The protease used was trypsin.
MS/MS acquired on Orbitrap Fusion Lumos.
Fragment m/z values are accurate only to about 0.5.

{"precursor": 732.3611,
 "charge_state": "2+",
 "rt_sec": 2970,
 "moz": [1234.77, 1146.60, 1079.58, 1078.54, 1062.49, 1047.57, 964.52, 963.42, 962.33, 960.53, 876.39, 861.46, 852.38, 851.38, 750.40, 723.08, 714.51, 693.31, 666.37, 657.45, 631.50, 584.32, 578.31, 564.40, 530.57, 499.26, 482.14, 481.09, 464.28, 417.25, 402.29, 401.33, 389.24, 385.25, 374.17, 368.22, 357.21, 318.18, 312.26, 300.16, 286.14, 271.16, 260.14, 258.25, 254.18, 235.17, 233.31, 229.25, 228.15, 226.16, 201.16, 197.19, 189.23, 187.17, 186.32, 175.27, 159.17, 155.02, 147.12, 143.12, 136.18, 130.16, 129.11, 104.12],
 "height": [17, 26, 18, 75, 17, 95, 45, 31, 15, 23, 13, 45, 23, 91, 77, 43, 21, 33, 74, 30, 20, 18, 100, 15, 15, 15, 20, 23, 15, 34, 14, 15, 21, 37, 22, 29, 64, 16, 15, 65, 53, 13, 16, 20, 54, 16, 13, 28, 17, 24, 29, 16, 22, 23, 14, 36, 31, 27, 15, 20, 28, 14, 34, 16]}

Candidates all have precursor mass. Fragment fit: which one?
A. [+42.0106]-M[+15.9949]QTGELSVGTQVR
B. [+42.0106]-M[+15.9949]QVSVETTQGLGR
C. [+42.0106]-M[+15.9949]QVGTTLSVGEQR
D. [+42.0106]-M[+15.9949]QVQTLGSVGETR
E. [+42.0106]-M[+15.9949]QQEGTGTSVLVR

B fits best. Totals of matched b and y ions: 6 for A, 12 for B, 6 for C, 5 for D and 3 for E.

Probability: 0.99
Fragment matches: y(1) 175.27, b(2)-18 300.16, b(2) 318.18, a(3) 389.24, b(3) 417.25, y(9)^2 481.09, y(5) 530.57, y(6) 631.50, y(7)-18 or b(6)-18 714.51, parent-18^2 723.08, y(8) 861.46, y(9) 960.53, y(10) 1047.57, b(9) 1062.49, y(11) 1146.60